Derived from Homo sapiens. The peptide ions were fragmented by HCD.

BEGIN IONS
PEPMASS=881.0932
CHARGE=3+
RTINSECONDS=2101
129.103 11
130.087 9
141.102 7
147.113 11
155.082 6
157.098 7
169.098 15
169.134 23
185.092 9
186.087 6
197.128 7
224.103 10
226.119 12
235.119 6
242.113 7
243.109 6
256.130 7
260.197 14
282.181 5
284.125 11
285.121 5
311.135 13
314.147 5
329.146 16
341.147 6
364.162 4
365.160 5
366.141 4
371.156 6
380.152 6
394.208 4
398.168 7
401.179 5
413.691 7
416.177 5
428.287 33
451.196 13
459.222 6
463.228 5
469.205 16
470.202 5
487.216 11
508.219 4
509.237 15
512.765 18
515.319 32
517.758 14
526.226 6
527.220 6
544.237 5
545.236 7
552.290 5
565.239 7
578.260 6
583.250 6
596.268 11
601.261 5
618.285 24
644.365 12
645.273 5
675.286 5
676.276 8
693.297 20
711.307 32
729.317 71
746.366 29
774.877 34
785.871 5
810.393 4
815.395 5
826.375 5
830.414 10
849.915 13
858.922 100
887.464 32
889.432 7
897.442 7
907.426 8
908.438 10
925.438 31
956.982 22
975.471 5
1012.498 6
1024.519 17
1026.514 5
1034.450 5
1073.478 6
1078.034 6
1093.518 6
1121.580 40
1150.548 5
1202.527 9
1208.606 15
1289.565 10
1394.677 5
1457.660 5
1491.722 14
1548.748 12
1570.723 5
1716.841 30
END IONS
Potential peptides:
1. PSGSSAGGQPVPAGPGESPHGWESPALK, 99%
Mods: none
Elemental formula: C115H173N33O39
Intensity explained: 79%
Neutral mass: 2640.258 Da
Order not shown by the fragments: P1-S2, G16-E17, G21-W22, P25-A26
Fragment assignments: 147.11 -> y1, 260.20 -> y2, 428.29 -> y4, 515.32 -> y5, 644.37 -> y6, 887.46 -> y8, 1024.52 -> y9, 512.77 -> y9²⁺, 1121.58 -> y10, 1208.61 -> y11, 1394.68 -> y13, 1491.72 -> y14, 746.37 -> y14²⁺, 1548.75 -> y15, 774.88 -> y15²⁺, 810.39 -> y16²⁺, 1716.84 -> y17, 858.92 -> y17²⁺, 956.98 -> y19²⁺, 1078.03 -> y22²⁺, 185.09 -> b2, 242.11 -> b3, 329.15 -> b4, 416.18 -> b5, 487.22 -> b6, 544.24 -> b7, 601.26 -> b8, 729.32 -> b9, 826.38 -> b10, 925.44 -> b11, 1150.55 -> b14, 129.10 -> y1-H2O, 130.09 -> y1-NH3, 552.29 -> y10-H2O²⁺, 849.92 -> y17-H2O²⁺, 1012.50 -> y20-NH3²⁺, 224.10 -> b3-H2O, 311.14 -> b4-H2O, 398.17 -> b5-H2O, 469.21 -> b6-H2O, 526.23 -> b7-H2O, 583.25 -> b8-H2O, 711.31 -> b9-H2O, 907.43 -> b11-H2O, 157.10 -> a2, 459.22 -> a6, 897.44 -> a11, 141.10 -> int PA-CO, 155.08 -> int GP, 169.10 -> int PA, 169.13 -> int PV-CO, 186.09 -> int GQ, 197.13 -> int PV, 226.12 -> int QP, 235.12 -> int PH, 243.11 -> int GGQ, 256.13 -> int SPA, 282.18 -> int PAL, 284.13 -> int PGE, 314.15 -> int AGGQ, 341.15 -> int GPGE, 371.16 -> int PGES, 451.20 -> int ESPH, 509.24 -> int PAGPGE